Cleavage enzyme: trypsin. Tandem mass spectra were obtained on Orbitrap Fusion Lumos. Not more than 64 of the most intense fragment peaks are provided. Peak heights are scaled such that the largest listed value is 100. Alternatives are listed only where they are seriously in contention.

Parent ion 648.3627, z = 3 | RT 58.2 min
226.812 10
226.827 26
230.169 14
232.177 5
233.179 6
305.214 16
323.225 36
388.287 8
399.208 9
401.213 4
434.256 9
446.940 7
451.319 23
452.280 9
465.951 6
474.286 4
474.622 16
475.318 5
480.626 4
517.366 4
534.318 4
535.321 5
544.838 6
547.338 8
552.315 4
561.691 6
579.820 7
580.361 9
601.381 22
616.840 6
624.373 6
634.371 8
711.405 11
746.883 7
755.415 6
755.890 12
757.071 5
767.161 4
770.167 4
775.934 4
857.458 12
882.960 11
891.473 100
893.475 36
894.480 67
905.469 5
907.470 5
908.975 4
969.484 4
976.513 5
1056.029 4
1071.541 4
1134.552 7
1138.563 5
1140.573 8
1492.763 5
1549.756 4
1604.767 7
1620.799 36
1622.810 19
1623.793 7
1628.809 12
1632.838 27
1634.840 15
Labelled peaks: y_1 +K[+304.2071] 451.319, y_2 +E 580.361, y_3 +M 711.405, y_5 +EE 969.484, y_10++ 755.415, b_1 +[+304.2071]-E 434.256, b_2 +I 547.338, b_3 +S 634.371, b_5++ +LR 452.280, b_7++ +AE 552.315, b_8++ +E 616.840, b_10 +ME 1492.763, b_10++ 746.883, tag ion 305.214
Peptide candidates:
* [+304.2071]-EISLRAEEMEK[+304.2071] (confidence 90%)
Molecular formula: C71[13C]14H145N17[15N]4O27S; Calculated mass: 1942.0691 Da; Mass error: -1.4 ppm; Explained intensity: 16%; Bonds covered: 9 of 10; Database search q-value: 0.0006; Observed mass: 1942.066 Da